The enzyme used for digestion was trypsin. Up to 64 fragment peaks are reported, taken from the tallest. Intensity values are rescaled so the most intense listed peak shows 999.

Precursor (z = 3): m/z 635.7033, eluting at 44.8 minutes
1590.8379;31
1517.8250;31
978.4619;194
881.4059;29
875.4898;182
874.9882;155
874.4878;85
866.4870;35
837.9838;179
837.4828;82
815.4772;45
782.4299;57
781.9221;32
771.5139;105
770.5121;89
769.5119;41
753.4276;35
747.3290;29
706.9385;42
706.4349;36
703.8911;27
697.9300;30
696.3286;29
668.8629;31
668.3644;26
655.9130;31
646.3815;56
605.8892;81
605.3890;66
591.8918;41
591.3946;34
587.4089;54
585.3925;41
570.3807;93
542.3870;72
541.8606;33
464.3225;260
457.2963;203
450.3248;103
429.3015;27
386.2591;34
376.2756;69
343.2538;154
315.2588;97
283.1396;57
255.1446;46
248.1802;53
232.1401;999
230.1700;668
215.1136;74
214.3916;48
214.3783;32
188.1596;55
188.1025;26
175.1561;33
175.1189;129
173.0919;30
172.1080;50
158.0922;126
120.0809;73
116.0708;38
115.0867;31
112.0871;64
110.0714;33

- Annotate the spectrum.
  175.1189,y1 +R
232.1401,y2 +G
696.3286,y6
881.4059,y8 +GQ
978.4619,y9 +P
668.3644,y10++ +K[+229.1629]
781.9221,y12++ +NI
343.2538,b1 +[+229.1629]-L
457.2963,b2 +N
570.3807,b3 +I
464.3225,b4++ +K[+229.1629]
605.3890,b7++ +PGQ
655.9130,b8++ +T
706.4349,b9++ +T
837.4828,b11++ +FD
158.0922,y1-NH3
215.1136,y2-NH3
697.9300,b9-NH3++
315.2588,a1
429.3015,a2
542.3870,a3
283.1396,internal-PGQ
585.3925,internal-NIK[+229.1629]
112.0871,imm(R-NH3)
120.0809,imm(F)
230.1700,cleaved tag
605.8892,b7++ M+1
668.8629,y10++ M+1
706.9385,b9++ M+1
782.4299,y12++ M+1

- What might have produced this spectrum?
  * [+229.1629]-LNIK[+229.1629]PGQTTFDGR, high